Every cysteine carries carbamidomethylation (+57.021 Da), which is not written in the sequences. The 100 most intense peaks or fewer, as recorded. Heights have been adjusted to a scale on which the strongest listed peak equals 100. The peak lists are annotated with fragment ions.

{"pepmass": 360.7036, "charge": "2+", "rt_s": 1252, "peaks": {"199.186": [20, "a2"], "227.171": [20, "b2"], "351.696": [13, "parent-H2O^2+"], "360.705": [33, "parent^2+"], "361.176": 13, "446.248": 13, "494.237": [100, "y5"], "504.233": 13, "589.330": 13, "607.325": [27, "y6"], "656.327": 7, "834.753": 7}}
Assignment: LLVDFGG (90%)
Modifications: none
Elemental formula: C34H53N7O10
Matched intensity: 76%
Backbone bonds with an ion: 2 of 6
Precursor neutral mass: 719.393 Da

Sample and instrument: Digest: trypsin.